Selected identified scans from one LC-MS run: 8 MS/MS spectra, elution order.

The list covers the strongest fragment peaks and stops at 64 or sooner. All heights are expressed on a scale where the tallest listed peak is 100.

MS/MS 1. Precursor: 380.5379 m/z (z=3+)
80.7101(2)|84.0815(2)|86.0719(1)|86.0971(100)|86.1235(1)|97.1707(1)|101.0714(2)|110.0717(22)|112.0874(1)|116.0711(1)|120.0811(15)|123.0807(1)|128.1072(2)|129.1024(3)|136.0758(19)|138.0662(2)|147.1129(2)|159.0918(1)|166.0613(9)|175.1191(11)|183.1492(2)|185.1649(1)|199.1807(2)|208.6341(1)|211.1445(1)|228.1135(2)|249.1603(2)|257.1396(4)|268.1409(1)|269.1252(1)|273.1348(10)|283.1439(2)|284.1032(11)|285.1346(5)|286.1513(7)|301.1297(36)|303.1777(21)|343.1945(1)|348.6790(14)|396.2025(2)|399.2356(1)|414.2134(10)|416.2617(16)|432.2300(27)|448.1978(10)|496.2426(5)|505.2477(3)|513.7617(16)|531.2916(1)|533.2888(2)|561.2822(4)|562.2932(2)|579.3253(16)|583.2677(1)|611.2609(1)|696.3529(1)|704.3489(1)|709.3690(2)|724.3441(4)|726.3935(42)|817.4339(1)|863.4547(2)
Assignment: LYHFYIQR
Conf.: 0.99
Other possibilities: -
Peak annotations:
80.7101(2) <?>|84.0815(2) <?>|86.0719(1) <?>|86.0971(100) <imm L/I>|86.1235(1) <?>|97.1707(1) <?>|101.0714(2) <imm Q>|110.0717(22) <imm H>|112.0874(1) <imm R-NH3>|116.0711(1) <?>|120.0811(15) <imm F>|123.0807(1) <?>|128.1072(2) <?>|129.1024(3) <?>|136.0758(19) <imm Y>|138.0662(2) <?>|147.1129(2) <?>|159.0918(1) <?>|166.0613(9) <?>|175.1191(11) <y1>|183.1492(2) <?>|185.1649(1) <?>|199.1807(2) <?>|208.6341(1) <y3++>|211.1445(1) <?>|228.1135(2) <?>|249.1603(2) <a2>|257.1396(4) <int(HF-CO)>|268.1409(1) <?>|269.1252(1) <?>|273.1348(10) <int(YH-CO)>|283.1439(2) <?>|284.1032(11) <?>|285.1346(5) <int(HF)>|286.1513(7) <y2-NH3>|301.1297(36) <int(YH)>|303.1777(21) <y2>|343.1945(1) <?>|348.6790(14) <?>|396.2025(2) <b3-H2O>|399.2356(1) <y3-NH3>|414.2134(10) <b3>|416.2617(16) <y3>|432.2300(27) <y6++>|448.1978(10) <int(YHF)>|496.2426(5) <?>|505.2477(3) <y7-NH3++>|513.7617(16) <y7++>|531.2916(1) <?>|533.2888(2) <a4>|561.2822(4) <b4>|562.2932(2) <y4-NH3>|579.3253(16) <y4>|583.2677(1) <?>|611.2609(1) <int(YHFY)>|696.3529(1) <a5>|704.3489(1) <?>|709.3690(2) <y5-NH3>|724.3441(4) <b5>|726.3935(42) <y5>|817.4339(1) <?>|863.4547(2) <y6>

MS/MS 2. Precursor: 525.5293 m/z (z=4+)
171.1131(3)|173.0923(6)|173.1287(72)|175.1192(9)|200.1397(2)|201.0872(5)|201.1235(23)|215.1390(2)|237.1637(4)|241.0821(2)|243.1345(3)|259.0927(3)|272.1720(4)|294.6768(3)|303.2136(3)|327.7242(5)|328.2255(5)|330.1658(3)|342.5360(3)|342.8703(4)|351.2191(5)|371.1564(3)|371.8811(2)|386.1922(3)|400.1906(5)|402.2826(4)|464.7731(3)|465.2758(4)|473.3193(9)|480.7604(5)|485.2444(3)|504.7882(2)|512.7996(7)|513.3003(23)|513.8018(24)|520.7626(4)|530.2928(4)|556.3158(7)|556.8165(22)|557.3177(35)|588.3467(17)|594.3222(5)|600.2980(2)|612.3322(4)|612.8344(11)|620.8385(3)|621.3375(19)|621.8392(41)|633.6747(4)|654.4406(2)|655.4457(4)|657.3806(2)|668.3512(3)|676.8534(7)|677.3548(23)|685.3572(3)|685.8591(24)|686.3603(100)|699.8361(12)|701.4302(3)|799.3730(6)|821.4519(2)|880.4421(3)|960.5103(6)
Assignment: AEDKFAHLGAVGSDIDAVKR
Conf.: 0.99
Other possibilities: -
Peak annotations:
171.1131(3) <?>|173.0923(6) <a2>|173.1287(72) <?>|175.1192(9) <y1>|200.1397(2) <?>|201.0872(5) <b2>|201.1235(23) <?>|215.1390(2) <?>|237.1637(4) <y4++>|241.0821(2) <?>|243.1345(3) <?>|259.0927(3) <?>|272.1720(4) <?>|294.6768(3) <y5++>|303.2136(3) <y2>|327.7242(5) <?>|328.2255(5) <?>|330.1658(3) <?>|342.5360(3) <?>|342.8703(4) <?>|351.2191(5) <y6++>|371.1564(3) <?>|371.8811(2) <?>|386.1922(3) <?>|400.1906(5) <b7++>|402.2826(4) <y3>|464.7731(3) <?>|465.2758(4) <?>|473.3193(9) <y4>|480.7604(5) <y9++>|485.2444(3) <b9++>|504.7882(2) <?>|512.7996(7) <?>|513.3003(23) <?>|513.8018(24) <?>|520.7626(4) <b10++>|530.2928(4) <y10++>|556.3158(7) <?>|556.8165(22) <?>|557.3177(35) <?>|588.3467(17) <y5>|594.3222(5) <y12++>|600.2980(2) <?>|612.3322(4) <?>|612.8344(11) <?>|620.8385(3) <?>|621.3375(19) <?>|621.8392(41) <?>|633.6747(4) <y18+++>|654.4406(2) <?>|655.4457(4) <?>|657.3806(2) <?>|668.3512(3) <?>|676.8534(7) <?>|677.3548(23) <?>|685.3572(3) <?>|685.8591(24) <?>|686.3603(100) <?>|699.8361(12) <b14++>|701.4302(3) <y6>|799.3730(6) <b7>|821.4519(2) <?>|880.4421(3) <?>|960.5103(6) <y9>

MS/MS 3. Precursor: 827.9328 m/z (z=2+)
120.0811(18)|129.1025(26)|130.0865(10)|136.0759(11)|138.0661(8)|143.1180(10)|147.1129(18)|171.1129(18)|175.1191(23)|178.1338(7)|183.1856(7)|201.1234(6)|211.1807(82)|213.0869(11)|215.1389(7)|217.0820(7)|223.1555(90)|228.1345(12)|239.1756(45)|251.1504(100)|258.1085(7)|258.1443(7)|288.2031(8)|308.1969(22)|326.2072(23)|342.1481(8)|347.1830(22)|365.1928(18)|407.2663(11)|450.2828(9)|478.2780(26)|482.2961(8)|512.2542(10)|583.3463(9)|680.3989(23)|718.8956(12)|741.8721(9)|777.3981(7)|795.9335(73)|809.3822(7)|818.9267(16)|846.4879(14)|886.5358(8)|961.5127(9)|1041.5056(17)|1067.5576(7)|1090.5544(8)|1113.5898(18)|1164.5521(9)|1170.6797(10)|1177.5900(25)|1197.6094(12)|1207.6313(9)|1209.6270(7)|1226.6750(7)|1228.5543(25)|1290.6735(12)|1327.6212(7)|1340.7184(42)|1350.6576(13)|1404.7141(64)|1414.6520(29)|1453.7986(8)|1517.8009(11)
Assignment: HINISEDALNM(ox)LIR
Conf.: 0.99
Other possibilities: -
Peak annotations:
120.0811(18) <?>|129.1025(26) <?>|130.0865(10) <?>|136.0759(11) <?>|138.0661(8) <?>|143.1180(10) <?>|147.1129(18) <?>|171.1129(18) <?>|175.1191(23) <y1>|178.1338(7) <?>|183.1856(7) <?>|201.1234(6) <?>|211.1807(82) <?>|213.0869(11) <?>|215.1389(7) <?>|217.0820(7) <?>|223.1555(90) <a2>|228.1345(12) <?>|239.1756(45) <?>|251.1504(100) <b2>|258.1085(7) <?>|258.1443(7) <?>|288.2031(8) <y2>|308.1969(22) <?>|326.2072(23) <?>|342.1481(8) <?>|347.1830(22) <b3-H2O>|365.1928(18) <b3>|407.2663(11) <?>|450.2828(9) <a4>|478.2780(26) <b4>|482.2961(8) <?>|512.2542(10) <?>|583.3463(9) <?>|680.3989(23) <?>|718.8956(12) <?>|741.8721(9) <?>|777.3981(7) <?>|795.9335(73) <p-CH4SO++>|809.3822(7) <b7>|818.9267(16) <p-H2O++>|846.4879(14) <y7>|886.5358(8) <?>|961.5127(9) <y8>|1041.5056(17) <?>|1067.5576(7) <?>|1090.5544(8) <y9>|1113.5898(18) <y10-CH4SO>|1164.5521(9) <?>|1170.6797(10) <?>|1177.5900(25) <y10>|1197.6094(12) <?>|1207.6313(9) <?>|1209.6270(7) <?>|1226.6750(7) <y11-CH4SO>|1228.5543(25) <?>|1290.6735(12) <y11>|1327.6212(7) <?>|1340.7184(42) <y12-CH4SO>|1350.6576(13) <?>|1404.7141(64) <y12>|1414.6520(29) <?>|1453.7986(8) <y13-CH4SO>|1517.8009(11) <y13>

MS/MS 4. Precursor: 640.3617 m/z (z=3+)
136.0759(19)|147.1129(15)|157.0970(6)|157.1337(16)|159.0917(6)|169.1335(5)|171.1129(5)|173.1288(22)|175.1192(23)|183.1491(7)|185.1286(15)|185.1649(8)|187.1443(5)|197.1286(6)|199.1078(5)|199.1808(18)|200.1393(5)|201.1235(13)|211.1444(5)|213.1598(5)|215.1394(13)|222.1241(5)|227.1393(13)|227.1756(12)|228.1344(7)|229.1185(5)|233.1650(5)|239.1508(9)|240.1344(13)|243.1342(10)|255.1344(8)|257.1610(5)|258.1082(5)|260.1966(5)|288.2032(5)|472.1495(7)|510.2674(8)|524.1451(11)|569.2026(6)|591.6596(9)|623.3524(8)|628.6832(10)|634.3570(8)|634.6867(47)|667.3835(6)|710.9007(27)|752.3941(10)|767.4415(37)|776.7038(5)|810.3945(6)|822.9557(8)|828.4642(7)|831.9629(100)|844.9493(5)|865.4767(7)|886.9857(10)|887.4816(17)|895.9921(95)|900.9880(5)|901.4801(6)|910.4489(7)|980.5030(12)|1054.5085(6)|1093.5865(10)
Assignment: KQELSSVQVLESFIRR
Conf.: 0.90
Other possibilities: -
Peak annotations:
136.0759(19) <?>|147.1129(15) <?>|157.0970(6) <?>|157.1337(16) <?>|159.0917(6) <?>|169.1335(5) <?>|171.1129(5) <?>|173.1288(22) <int(LS-CO)>|175.1192(23) <y1>|183.1491(7) <?>|185.1286(15) <?>|185.1649(8) <int(VL-CO)>|187.1443(5) <?>|197.1286(6) <?>|199.1078(5) <?>|199.1808(18) <?>|200.1393(5) <int(VQ-CO)>|201.1235(13) <int(LS)>|211.1444(5) <?>|213.1598(5) <int(VL)>|215.1394(13) <int(EL-CO)>|222.1241(5) <?>|227.1393(13) <?>|227.1756(12) <?>|228.1344(7) <int(VQ)>|229.1185(5) <?>|233.1650(5) <?>|239.1508(9) <b2-H2O>|240.1344(13) <b2-NH3>|243.1342(10) <int(EL)>|255.1344(8) <?>|257.1610(5) <b2>|258.1082(5) <int(QE)>|260.1966(5) <?>|288.2032(5) <?>|472.1495(7) <?>|510.2674(8) <?>|524.1451(11) <?>|569.2026(6) <?>|591.6596(9) <?>|623.3524(8) <?>|628.6832(10) <?>|634.3570(8) <p-H2O+++>|634.6867(47) <p-NH3+++>|667.3835(6) <y11++>|710.9007(27) <y12++>|752.3941(10) <?>|767.4415(37) <y13++>|776.7038(5) <?>|810.3945(6) <?>|822.9557(8) <y14-H2O++>|828.4642(7) <?>|831.9629(100) <y14++>|844.9493(5) <?>|865.4767(7) <?>|886.9857(10) <y15-H2O++>|887.4816(17) <y15-NH3++>|895.9921(95) <y15++>|900.9880(5) <?>|901.4801(6) <?>|910.4489(7) <?>|980.5030(12) <?>|1054.5085(6) <?>|1093.5865(10) <?>

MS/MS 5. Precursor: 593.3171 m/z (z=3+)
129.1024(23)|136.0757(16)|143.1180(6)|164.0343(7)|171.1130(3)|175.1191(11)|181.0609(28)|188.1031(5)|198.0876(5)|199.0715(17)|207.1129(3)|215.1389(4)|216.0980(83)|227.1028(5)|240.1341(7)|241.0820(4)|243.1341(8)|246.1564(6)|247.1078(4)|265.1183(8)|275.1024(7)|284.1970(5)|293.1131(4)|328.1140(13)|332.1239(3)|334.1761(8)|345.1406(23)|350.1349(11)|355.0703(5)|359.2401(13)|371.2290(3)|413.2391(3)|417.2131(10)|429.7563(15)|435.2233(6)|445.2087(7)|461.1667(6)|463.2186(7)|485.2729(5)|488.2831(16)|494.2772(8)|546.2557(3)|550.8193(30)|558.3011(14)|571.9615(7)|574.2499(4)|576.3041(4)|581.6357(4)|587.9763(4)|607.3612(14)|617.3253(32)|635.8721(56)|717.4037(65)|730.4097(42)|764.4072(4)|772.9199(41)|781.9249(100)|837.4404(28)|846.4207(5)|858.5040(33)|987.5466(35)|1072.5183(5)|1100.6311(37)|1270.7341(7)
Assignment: SQEYGILEKLEELAR
Conf.: 0.99
Other possibilities: -
Peak annotations:
129.1024(23) <?>|136.0757(16) <imm Y>|143.1180(6) <int(GI-CO)>|164.0343(7) <?>|171.1130(3) <int(GI)>|175.1191(11) <y1>|181.0609(28) <?>|188.1031(5) <a2>|198.0876(5) <b2-H2O>|199.0715(17) <b2-NH3>|207.1129(3) <?>|215.1389(4) <int(LE-CO)>|216.0980(83) <b2>|227.1028(5) <?>|240.1341(7) <?>|241.0820(4) <?>|243.1341(8) <int(LE)>|246.1564(6) <y2>|247.1078(4) <?>|265.1183(8) <int(EY-CO)>|275.1024(7) <int(EY-H2O)>|284.1970(5) <int(GIL)>|293.1131(4) <int(EY)>|328.1140(13) <b3-NH3>|332.1239(3) <int(EYG-H2O)>|334.1761(8) <int(YGI)>|345.1406(23) <b3>|350.1349(11) <int(EYG)>|355.0703(5) <?>|359.2401(13) <y3>|371.2290(3) <int(LEK)>|413.2391(3) <int(GILE)>|417.2131(10) <?>|429.7563(15) <y7++>|435.2233(6) <?>|445.2087(7) <?>|461.1667(6) <?>|463.2186(7) <int(EYGI)>|485.2729(5) <y8-H2O++>|488.2831(16) <y4>|494.2772(8) <y8++>|546.2557(3) <?>|550.8193(30) <y9++>|558.3011(14) <?>|571.9615(7) <?>|574.2499(4) <?>|576.3041(4) <?>|581.6357(4) <?>|587.9763(4) <?>|607.3612(14) <y10++>|617.3253(32) <y5>|635.8721(56) <y11++>|717.4037(65) <y12++>|730.4097(42) <y6>|764.4072(4) <?>|772.9199(41) <y13-H2O++>|781.9249(100) <y13++>|837.4404(28) <y14-NH3++>|846.4207(5) <?>|858.5040(33) <y7>|987.5466(35) <y8>|1072.5183(5) <?>|1100.6311(37) <y9>|1270.7341(7) <y11>

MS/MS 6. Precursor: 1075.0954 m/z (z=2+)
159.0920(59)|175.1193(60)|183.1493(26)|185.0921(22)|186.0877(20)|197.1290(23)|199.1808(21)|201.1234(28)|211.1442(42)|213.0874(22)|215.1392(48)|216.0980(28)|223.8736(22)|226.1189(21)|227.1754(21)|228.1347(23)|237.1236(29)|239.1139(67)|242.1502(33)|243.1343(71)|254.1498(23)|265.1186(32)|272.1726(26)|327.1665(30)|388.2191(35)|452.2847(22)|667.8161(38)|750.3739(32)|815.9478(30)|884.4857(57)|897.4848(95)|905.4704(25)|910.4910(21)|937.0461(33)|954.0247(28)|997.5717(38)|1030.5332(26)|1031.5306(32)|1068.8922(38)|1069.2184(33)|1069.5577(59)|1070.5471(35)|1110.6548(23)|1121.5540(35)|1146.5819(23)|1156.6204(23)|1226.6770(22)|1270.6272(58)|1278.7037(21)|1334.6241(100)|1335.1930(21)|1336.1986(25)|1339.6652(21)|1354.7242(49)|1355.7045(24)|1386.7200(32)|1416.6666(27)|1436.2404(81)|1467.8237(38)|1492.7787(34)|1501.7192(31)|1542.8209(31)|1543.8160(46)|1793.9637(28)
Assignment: IEIPTQLEDILGSTELHLK
Conf.: 0.90
Other possibilities: -
Peak annotations:
159.0920(59) <?>|175.1193(60) <?>|183.1493(26) <?>|185.0921(22) <?>|186.0877(20) <?>|197.1290(23) <?>|199.1808(21) <?>|201.1234(28) <?>|211.1442(42) <?>|213.0874(22) <?>|215.1392(48) <a2>|216.0980(28) <?>|223.8736(22) <?>|226.1189(21) <?>|227.1754(21) <?>|228.1347(23) <?>|237.1236(29) <?>|239.1139(67) <?>|242.1502(33) <?>|243.1343(71) <b2>|254.1498(23) <?>|265.1186(32) <?>|272.1726(26) <?>|327.1665(30) <int(PTQ)>|388.2191(35) <?>|452.2847(22) <?>|667.8161(38) <?>|750.3739(32) <?>|815.9478(30) <?>|884.4857(57) <y8>|897.4848(95) <y16++>|905.4704(25) <?>|910.4910(21) <?>|937.0461(33) <?>|954.0247(28) <y17++>|997.5717(38) <y9>|1030.5332(26) <?>|1031.5306(32) <?>|1068.8922(38) <?>|1069.2184(33) <?>|1069.5577(59) <?>|1070.5471(35) <?>|1110.6548(23) <y10>|1121.5540(35) <?>|1146.5819(23) <?>|1156.6204(23) <?>|1226.6770(22) <?>|1270.6272(58) <?>|1278.7037(21) <?>|1334.6241(100) <?>|1335.1930(21) <?>|1336.1986(25) <?>|1339.6652(21) <?>|1354.7242(49) <y12>|1355.7045(24) <?>|1386.7200(32) <?>|1416.6666(27) <?>|1436.2404(81) <?>|1467.8237(38) <y13>|1492.7787(34) <b14-H2O>|1501.7192(31) <?>|1542.8209(31) <?>|1543.8160(46) <?>|1793.9637(28) <y16>

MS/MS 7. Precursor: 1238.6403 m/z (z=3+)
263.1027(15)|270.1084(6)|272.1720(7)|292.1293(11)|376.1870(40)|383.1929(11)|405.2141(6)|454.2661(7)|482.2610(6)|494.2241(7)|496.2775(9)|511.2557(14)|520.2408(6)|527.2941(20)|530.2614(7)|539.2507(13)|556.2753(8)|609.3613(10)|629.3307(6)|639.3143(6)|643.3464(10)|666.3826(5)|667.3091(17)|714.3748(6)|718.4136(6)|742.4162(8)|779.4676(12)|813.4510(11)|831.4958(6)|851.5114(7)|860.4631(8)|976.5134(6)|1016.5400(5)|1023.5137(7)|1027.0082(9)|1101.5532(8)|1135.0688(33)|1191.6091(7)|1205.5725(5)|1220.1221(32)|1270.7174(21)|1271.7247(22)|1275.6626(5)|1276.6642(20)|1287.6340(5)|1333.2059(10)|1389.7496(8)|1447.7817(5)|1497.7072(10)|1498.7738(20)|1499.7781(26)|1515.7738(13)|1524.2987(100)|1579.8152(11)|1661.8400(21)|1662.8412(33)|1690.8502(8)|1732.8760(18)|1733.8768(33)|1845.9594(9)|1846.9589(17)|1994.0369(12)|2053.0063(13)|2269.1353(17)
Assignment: FDLYQPGDLLIGLPSSGLHC(nem)AGFNEILTQLAASK
Conf.: 0.90
Other possibilities: -
Peak annotations:
263.1027(15) <b2>|270.1084(6) <int(PGD)>|272.1720(7) <?>|292.1293(11) <int(YQ)>|376.1870(40) <b3>|383.1929(11) <int(PGDL)>|405.2141(6) <int(LYQ)>|454.2661(7) <?>|482.2610(6) <?>|494.2241(7) <?>|496.2775(9) <int(PGDLL)>|511.2557(14) <a4>|520.2408(6) <int(DLYQ)>|527.2941(20) <?>|530.2614(7) <?>|539.2507(13) <b4>|556.2753(8) <?>|609.3613(10) <int(PGDLLI)>|629.3307(6) <?>|639.3143(6) <a5>|643.3464(10) <?>|666.3826(5) <?>|667.3091(17) <b5>|714.3748(6) <?>|718.4136(6) <y7>|742.4162(8) <?>|779.4676(12) <?>|813.4510(11) <?>|831.4958(6) <y8>|851.5114(7) <?>|860.4631(8) <?>|976.5134(6) <?>|1016.5400(5) <?>|1023.5137(7) <?>|1027.0082(9) <?>|1101.5532(8) <?>|1135.0688(33) <y21++>|1191.6091(7) <y22++>|1205.5725(5) <?>|1220.1221(32) <y23++>|1270.7174(21) <?>|1271.7247(22) <?>|1275.6626(5) <b11>|1276.6642(20) <y24++>|1287.6340(5) <?>|1333.2059(10) <y25++>|1389.7496(8) <y26++>|1447.7817(5) <?>|1497.7072(10) <?>|1498.7738(20) <?>|1499.7781(26) <?>|1515.7738(13) <y29-NH3++>|1524.2987(100) <y29++>|1579.8152(11) <y30-NH3++>|1661.8400(21) <?>|1662.8412(33) <?>|1690.8502(8) <y15>|1732.8760(18) <?>|1733.8768(33) <?>|1845.9594(9) <?>|1846.9589(17) <?>|1994.0369(12) <?>|2053.0063(13) <?>|2269.1353(17) <y21>

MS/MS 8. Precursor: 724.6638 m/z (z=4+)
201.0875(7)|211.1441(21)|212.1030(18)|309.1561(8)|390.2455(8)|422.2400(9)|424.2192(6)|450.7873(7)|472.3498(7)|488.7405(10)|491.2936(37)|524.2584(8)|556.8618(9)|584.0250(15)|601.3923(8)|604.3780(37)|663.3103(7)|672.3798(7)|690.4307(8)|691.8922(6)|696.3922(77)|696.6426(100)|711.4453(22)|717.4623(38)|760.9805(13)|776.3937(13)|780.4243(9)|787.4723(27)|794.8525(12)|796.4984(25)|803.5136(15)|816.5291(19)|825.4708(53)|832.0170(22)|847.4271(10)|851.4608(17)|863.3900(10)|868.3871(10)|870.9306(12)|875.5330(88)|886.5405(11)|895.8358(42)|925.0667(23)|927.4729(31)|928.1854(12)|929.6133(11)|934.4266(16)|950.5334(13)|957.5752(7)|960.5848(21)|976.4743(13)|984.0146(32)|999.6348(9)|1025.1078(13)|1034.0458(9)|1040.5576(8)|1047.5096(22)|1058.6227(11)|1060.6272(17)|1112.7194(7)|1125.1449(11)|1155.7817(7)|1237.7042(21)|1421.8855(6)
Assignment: IPPNPQEAEAVSAAVHELLLVLLTSRK
Conf.: 0.99
Other possibilities: -
Peak annotations:
201.0875(7) <int(EA)>|211.1441(21) <b2>|212.1030(18) <int(PN)>|309.1561(8) <int(PPN)>|390.2455(8) <y3>|422.2400(9) <b4>|424.2192(6) <?>|450.7873(7) <?>|472.3498(7) <?>|488.7405(10) <?>|491.2936(37) <y4>|524.2584(8) <?>|556.8618(9) <?>|584.0250(15) <y16+++>|601.3923(8) <?>|604.3780(37) <y5>|663.3103(7) <int(PPNPQE)>|672.3798(7) <?>|690.4307(8) <?>|691.8922(6) <?>|696.3922(77) <y26++++>|696.6426(100) <y26++++ 13C>|711.4453(22) <y12++>|717.4623(38) <y6>|760.9805(13) <y13++>|776.3937(13) <b7>|780.4243(9) <?>|787.4723(27) <?>|794.8525(12) <?>|796.4984(25) <y14++>|803.5136(15) <?>|816.5291(19) <y7>|825.4708(53) <y23+++>|832.0170(22) <y15++>|847.4271(10) <b8>|851.4608(17) <?>|863.3900(10) <?>|868.3871(10) <?>|870.9306(12) <b17++>|875.5330(88) <y16++>|886.5405(11) <?>|895.8358(42) <y25+++>|925.0667(23) <y17++>|927.4729(31) <b18++>|928.1854(12) <y26+++>|929.6133(11) <y8>|934.4266(16) <?>|950.5334(13) <?>|957.5752(7) <?>|960.5848(21) <y18++>|976.4743(13) <b9>|984.0146(32) <b19++>|999.6348(9) <?>|1025.1078(13) <y19++>|1034.0458(9) <?>|1040.5576(8) <b20++>|1047.5096(22) <b10>|1058.6227(11) <?>|1060.6272(17) <y20++>|1112.7194(7) <?>|1125.1449(11) <y21++>|1155.7817(7) <y10>|1237.7042(21) <y23++>|1421.8855(6) <y12>
Further peaks fit a co-eluting peptide: KYDEEFKPFM(ox)EQFVTAVWELLVK/4 at m/z 723.87, with y4 472.3498, y5 601.3923, y6 787.4723, y7 886.5405, y8 957.5752, y9 1058.6227

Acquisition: Organism(s): Drosophila melanogaster. Conditions of this sample: strain: S2R+; material: cells; genotype: control knockdown (lacZ dsRNA). The sample was digested using trypsin. MS/MS on Q Exactive Plus, fragmentation by HCD.